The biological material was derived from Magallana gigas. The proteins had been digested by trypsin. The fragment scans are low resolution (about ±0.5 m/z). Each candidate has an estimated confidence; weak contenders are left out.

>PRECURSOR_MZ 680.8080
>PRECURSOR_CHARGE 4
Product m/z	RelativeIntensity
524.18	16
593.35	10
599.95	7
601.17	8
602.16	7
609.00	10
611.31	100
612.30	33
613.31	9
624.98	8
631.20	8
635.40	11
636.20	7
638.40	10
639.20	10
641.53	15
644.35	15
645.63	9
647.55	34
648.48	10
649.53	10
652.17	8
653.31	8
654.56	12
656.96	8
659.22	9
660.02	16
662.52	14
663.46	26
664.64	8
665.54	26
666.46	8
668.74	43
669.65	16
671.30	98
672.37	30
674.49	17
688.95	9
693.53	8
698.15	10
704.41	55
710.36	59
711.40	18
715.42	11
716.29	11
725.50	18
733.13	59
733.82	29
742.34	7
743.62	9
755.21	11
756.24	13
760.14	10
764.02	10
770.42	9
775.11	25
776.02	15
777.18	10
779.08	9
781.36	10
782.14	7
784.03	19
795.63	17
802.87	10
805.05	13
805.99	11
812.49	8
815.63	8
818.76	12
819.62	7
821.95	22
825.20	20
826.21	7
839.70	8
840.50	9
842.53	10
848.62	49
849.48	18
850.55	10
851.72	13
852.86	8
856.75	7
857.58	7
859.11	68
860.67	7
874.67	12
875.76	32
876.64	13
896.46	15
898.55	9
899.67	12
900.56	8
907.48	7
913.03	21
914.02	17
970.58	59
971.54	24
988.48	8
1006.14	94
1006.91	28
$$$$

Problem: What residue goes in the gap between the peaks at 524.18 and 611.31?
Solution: Peak-to-peak difference 87.13; matches serine (S), residue mass 87.03.

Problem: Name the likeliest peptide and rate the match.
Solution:
- NHGFNINDFKDYTEEDAVSEFTK, probability 0.99

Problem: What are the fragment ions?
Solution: 524.18 -> y4 | 611.31 -> y5 | 612.30 -> y5 13C | 647.55 -> b16^3 | 671.30 -> b17^3 | 710.36 -> y6 | 711.40 -> y6 13C | 733.13 -> b12^2 or b19^3 | 781.36 -> y7 | 784.03 -> b13^2 | 848.62 -> b14^2 | 896.46 -> y8 | 913.03 -> b15^2 | 970.58 -> b16^2 | 1006.14 -> b17^2

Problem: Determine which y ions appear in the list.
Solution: y4, y5, y6, y7 and y8.

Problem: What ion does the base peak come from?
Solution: m/z 611.31: y5, the last 5 residues (SEFTK), charge 1+.

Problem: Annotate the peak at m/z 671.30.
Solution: m/z 671.30 represents b17^3, namely the first 17 residues (NHGFNINDFKDYTEEDA), charge 3+.